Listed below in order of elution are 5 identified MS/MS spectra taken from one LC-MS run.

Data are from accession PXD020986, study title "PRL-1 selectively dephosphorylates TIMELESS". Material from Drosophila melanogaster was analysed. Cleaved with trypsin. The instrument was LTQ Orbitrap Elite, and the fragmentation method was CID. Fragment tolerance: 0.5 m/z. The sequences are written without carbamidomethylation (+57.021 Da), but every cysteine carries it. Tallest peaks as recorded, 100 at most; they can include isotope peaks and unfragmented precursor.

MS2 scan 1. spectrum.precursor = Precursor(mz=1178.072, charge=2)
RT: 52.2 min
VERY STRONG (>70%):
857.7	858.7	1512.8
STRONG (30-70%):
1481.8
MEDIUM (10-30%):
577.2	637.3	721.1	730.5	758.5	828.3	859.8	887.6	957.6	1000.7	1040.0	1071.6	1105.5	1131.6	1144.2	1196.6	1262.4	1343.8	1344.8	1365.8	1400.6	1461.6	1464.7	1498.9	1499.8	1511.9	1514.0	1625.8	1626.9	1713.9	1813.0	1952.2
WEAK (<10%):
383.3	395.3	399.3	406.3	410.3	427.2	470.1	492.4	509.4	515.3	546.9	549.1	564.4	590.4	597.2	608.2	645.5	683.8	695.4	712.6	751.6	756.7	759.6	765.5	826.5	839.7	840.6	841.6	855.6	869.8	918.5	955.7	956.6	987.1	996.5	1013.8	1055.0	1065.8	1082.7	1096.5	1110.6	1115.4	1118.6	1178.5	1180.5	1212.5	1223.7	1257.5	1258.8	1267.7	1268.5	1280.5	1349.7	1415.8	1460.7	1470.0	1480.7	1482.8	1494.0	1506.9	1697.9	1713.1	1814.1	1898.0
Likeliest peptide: QNDSVVSNPASNADVPDSVAQLK (probable)
Marked peaks: 857.7 y8+, 1481.8 b15-NH3+, 1071.6 y10+, 1511.9 y15+, 1196.6 b12-NH3+, 1498.9 b15+, 730.5 b7+, 1343.8 y13+, 1713.1 y17+, 756.7 y15++, 956.6 y9+, 645.5 y6+, 1494.0 y15-H2O+, 427.2 b4-H2O+, 826.5 b8-H2O+, 1482.8 b15-NH3+ iso1, 1267.7 b13-NH3+, 1268.5 b13-NH3+ iso1, 839.7 y8-H2O+, 1082.7 b11-NH3+

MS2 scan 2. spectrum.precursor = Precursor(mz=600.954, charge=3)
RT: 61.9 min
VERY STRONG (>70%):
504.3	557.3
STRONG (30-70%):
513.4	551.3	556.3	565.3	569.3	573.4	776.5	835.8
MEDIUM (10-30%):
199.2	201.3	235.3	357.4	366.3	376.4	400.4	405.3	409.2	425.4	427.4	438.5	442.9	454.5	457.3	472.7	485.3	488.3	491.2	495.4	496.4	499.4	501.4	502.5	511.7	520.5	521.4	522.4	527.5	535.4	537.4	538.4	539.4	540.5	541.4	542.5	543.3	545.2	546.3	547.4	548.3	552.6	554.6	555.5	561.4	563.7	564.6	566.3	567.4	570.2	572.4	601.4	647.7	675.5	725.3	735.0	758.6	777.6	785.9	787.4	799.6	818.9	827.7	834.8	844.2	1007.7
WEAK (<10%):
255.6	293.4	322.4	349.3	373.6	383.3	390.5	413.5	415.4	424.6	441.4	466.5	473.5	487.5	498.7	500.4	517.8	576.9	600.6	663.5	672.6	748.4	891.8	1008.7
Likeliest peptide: IPDYWTPETM[Oxidation]YGLAK (probable)
Marked peaks: 513.4 y9++, 551.3 y5+, 776.5 b6+, 400.4 y7++, 777.6 b6+ iso1

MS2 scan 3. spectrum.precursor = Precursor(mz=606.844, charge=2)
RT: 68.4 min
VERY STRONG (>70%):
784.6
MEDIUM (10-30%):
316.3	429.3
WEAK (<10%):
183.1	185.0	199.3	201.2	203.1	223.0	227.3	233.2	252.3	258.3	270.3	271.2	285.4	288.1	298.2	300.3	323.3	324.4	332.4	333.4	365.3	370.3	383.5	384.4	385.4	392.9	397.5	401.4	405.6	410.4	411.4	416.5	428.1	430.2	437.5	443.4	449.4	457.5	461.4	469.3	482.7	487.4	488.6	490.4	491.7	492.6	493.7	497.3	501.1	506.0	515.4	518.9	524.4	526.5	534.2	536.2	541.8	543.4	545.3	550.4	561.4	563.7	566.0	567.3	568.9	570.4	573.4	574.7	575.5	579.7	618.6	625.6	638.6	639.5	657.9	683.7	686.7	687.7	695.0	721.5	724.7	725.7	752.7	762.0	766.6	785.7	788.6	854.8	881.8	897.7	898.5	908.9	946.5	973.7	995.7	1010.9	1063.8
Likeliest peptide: SDLIPLLENAK (confident)
Marked peaks: 784.6 y7+, 316.3 b3+, 429.3 b4+, 401.4 a4+, 897.7 y8+, 392.9 y7++, 461.4 y4+, 785.7 y7+ iso1, 430.2 b4+ iso1, 898.5 y8+ iso1

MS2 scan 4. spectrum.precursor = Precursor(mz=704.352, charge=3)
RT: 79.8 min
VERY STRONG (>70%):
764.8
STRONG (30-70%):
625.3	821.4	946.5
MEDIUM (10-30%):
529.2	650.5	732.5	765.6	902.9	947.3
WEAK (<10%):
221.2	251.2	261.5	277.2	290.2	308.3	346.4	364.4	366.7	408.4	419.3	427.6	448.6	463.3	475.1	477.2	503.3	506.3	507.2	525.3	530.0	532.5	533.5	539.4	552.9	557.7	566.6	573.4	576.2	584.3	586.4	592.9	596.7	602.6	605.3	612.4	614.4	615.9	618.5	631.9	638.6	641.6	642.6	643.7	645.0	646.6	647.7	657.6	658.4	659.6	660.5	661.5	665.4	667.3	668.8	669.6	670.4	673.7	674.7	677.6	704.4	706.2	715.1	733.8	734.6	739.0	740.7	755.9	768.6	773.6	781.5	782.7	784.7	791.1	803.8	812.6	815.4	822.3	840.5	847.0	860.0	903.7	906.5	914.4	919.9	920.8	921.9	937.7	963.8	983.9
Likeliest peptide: GYSYLVEELHM[Oxidation]QLLSNAK (confident)
Marked peaks: 764.8 y13++, 821.4 y14++, 902.9 y15++, 650.5 y11++, 529.2 y9++, 947.3 b16++, 715.1 y12++, 532.5 y5+, 669.6 b11++, 665.4 b6-H2O+, 733.8 b12++, 584.3 b5+, 221.2 b2+, 419.3 y4+

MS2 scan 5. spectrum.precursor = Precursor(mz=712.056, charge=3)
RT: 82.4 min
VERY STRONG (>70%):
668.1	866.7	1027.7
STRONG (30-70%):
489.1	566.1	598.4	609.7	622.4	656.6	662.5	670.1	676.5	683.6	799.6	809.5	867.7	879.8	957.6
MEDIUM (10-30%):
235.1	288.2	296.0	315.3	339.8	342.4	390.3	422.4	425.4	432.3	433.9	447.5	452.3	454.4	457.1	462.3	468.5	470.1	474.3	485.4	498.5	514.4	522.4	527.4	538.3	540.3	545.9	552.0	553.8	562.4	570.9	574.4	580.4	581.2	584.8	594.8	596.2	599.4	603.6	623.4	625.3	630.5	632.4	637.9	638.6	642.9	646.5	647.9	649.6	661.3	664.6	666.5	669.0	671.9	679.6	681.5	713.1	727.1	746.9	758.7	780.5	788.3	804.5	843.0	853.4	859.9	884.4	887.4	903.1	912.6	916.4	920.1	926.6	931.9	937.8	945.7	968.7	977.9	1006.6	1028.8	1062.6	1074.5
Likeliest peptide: NM[Oxidation]PPTELLDLQPLPISALR (probable)
Marked peaks: 866.7 y8+, 1027.7 b9+, 683.6 b12++, 867.7 y8+ iso1, 799.6 b7+, 656.6 y6+, 879.8 b16-H2O++ or y16-H2O++, 912.6 b8+, 1028.8 b9+ iso1, 514.4 b9++, 288.2 y2+, 342.4 y3-NH3+ or b3-NH3+